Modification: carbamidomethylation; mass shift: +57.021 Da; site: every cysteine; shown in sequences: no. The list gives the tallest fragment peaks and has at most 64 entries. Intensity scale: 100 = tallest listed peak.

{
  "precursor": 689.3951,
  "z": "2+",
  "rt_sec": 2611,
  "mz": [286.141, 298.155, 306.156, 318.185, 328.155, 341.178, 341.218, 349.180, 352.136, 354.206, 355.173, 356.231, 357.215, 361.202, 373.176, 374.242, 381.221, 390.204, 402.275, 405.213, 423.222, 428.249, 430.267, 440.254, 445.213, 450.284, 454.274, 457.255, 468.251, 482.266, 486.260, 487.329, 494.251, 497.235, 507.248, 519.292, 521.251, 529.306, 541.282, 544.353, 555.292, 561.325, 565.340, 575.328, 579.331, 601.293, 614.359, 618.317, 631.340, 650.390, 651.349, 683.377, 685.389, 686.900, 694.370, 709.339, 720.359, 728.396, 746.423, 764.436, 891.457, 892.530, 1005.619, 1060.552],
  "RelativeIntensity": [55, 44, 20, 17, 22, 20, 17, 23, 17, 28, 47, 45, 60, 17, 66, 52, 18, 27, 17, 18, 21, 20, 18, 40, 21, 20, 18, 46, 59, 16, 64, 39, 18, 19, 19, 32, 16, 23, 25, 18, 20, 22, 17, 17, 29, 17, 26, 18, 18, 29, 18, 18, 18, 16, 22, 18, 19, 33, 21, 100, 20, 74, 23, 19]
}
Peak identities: {"y6": 764.436, "y7": 892.530, "b4": 373.176, "b5": 486.260, "y3-NH3": 357.215, "b5-H2O": 468.251, "b3": 286.141, "y3": 374.242, "y3-H2O": 356.231, "y4": 487.329, "b7": 728.396, "int(LKNY)": 519.292, "y5": 650.390, "b6": 614.359, "y8": 1005.619, "b8": 891.457, "int(YLQ)": 405.213, "int(LQV)": 341.218}
Suggested sequence: GIDSLKNYLQVK, probability 0.99
Modified residues: none | Formula: C62H104N16O19 | Intensity explained: 45% | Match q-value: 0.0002 | Taxon: Hordeum vulgare | Observed mass: 1376.776 Da | Residues the ladder does not order: G1-D3, Q10-K12

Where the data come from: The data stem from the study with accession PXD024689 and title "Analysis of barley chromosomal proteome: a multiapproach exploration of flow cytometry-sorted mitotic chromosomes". Sample organism: Hordeum vulgare. Peptides were generated by digestion with trypsin. The instrument was maXis.